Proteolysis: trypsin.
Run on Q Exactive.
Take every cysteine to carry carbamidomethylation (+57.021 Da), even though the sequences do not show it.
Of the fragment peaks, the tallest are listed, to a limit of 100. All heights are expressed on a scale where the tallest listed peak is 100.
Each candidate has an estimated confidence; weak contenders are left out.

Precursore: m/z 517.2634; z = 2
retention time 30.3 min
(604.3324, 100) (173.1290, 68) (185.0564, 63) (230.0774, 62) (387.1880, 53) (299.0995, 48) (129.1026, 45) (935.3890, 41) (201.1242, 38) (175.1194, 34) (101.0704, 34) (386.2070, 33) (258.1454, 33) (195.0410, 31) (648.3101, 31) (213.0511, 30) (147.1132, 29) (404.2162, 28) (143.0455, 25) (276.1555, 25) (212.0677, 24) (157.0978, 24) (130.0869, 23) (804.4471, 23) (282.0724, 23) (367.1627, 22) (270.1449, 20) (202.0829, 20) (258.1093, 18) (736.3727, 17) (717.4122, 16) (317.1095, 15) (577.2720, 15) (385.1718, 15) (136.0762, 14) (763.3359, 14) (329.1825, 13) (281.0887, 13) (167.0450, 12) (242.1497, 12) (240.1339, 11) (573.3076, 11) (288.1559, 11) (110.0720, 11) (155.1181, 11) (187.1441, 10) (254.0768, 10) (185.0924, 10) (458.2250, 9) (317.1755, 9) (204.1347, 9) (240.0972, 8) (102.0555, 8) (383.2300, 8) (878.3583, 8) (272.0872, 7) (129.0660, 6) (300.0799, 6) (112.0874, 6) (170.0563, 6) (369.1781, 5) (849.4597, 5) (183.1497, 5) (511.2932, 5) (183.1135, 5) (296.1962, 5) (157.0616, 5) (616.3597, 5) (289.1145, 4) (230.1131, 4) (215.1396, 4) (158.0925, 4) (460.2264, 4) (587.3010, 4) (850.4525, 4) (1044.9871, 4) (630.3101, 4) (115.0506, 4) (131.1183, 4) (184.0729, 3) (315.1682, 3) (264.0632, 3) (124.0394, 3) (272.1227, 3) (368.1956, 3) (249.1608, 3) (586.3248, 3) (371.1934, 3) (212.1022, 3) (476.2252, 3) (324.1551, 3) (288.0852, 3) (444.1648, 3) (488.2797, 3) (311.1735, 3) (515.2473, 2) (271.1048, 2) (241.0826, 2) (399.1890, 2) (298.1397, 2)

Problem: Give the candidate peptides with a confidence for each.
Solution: DNSLSLQEK
Confidence: very high, 99%
Other contenders: none close

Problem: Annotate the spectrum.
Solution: 101.0704 immonium Q | 102.0555 immonium E | 129.1026 y1-H2O | 130.0869 y1-NH3 | 147.1132 y1 | 202.0829 a2 | 212.0677 b2-H2O | 213.0511 b2-NH3 | 230.0774 b2 | 258.1454 y2-H2O | 270.1449 int(SLS-H2O) | 276.1555 y2 | 288.1559 int(SLS) | 289.1145 a3 | 299.0995 b3-H2O | 300.0799 b3-NH3 | 311.1735 int(SLQ-H2O) | 315.1682 int(NSL) | 317.1095 b3 | 329.1825 int(SLQ) | 371.1934 int(LQE) | 386.2070 y3-H2O | 387.1880 y3-NH3 | 404.2162 y3 | 458.2250 int(SLQE) | 586.3248 y5-H2O | 587.3010 y5-NH3 | 604.3324 y5 | 630.3101 b6 | 717.4122 y6 | 804.4471 y7
Probably co-isolated: VGDDATWDR, 2+, precursor 517.73. Ions: 157.0978 b2 | 175.1194 y1 | 272.1227 b3 | 476.2252 y3 | 577.2720 y4 | 648.3101 y5 | 763.3359 y6 | 935.3890 y8